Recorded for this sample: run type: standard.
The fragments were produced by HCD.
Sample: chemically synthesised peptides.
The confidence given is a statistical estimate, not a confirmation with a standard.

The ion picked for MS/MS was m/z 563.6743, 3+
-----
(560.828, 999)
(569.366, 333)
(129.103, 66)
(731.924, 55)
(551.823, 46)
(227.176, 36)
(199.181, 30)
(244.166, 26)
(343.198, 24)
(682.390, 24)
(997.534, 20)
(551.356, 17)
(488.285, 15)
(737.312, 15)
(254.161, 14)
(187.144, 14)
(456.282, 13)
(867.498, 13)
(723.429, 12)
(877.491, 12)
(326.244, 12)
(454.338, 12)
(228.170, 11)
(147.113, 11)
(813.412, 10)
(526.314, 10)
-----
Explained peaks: 147.113 -> y1+; 244.166 -> y2+; 867.498 -> y9+; 560.828 -> y11++; 682.390 -> y13++; 731.924 -> y14++; 488.285 -> y14+++; 227.176 -> b2+; 326.244 -> b3+; 454.338 -> b4+; 569.366 -> b5+; 723.429 -> b14++; 129.103 -> y1-H2O+; 551.823 -> y11-H2O++; 551.356 -> b5-H2O+; 199.181 -> a2+; 228.170 -> int VK; 254.161 -> int PR; 343.198 -> int VKD; 456.282 -> int LVKD
Call: ILVKDPRPALGTPSPK
Est. probability: 0.90
Modified residues: none
Calculated monoisotopic mass: 1687.9985 Da
Mass error: +1.5 ppm
Explained intensity: 96%
Measured neutral mass: 1688.001 Da